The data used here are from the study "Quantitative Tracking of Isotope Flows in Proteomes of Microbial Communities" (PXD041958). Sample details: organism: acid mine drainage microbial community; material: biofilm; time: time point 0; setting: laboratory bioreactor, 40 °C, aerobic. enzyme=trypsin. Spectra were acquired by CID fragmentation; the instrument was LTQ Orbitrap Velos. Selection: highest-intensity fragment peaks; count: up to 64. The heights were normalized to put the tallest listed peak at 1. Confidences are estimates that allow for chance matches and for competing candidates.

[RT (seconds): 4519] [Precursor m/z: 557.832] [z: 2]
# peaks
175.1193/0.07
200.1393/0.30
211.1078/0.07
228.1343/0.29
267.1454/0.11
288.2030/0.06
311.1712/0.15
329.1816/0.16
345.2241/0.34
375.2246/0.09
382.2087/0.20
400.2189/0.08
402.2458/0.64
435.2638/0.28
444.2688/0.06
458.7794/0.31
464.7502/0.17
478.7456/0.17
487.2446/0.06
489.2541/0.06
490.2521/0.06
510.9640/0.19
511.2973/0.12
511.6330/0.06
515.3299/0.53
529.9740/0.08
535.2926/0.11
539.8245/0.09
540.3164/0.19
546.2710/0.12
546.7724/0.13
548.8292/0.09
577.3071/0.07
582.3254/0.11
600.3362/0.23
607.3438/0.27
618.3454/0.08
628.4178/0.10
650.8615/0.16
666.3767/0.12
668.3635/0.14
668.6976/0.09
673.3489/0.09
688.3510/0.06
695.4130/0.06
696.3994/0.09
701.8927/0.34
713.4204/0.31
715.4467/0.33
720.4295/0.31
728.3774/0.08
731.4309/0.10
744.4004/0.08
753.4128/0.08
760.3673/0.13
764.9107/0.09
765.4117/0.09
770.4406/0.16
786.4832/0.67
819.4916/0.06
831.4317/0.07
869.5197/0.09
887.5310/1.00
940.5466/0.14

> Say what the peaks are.
ion	m/z
y1	175.1193
y2	288.2030
y3	345.2241
y4	402.2458
y5	515.3299
y6	628.4178
y7	715.4467
y8	786.4832
y9	887.5310
y9 2+	444.2688
b2	228.1343
b3	329.1816
b4	400.2189
b6	600.3362
b7	713.4204
b8	770.4406
b10	940.5466
y9-H2O	869.5197
y9-H2O 2+	435.2638
b2-NH3	211.1078
b3-H2O	311.1712
b4-H2O	382.2087
b6-H2O	582.3254
b7-H2O	695.4130
b7-NH3	696.3994
b8-NH3	753.4128
a2	200.1393
parent-H2O 2+	548.8292

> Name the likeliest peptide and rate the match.
NLTASLIGGIR
How sure: 0.99

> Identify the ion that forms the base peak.
It is y9 at m/z 887.5310: the last 9 residues (TASLIGGIR), charge 1+.

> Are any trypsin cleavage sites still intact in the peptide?
No missed sites.

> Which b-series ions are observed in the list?
b2, b3, b4, b6, b7, b8 and b10.

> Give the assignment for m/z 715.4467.
m/z 715.4467 is assigned as y7, that is, the last 7 residues (SLIGGIR), charge 1+.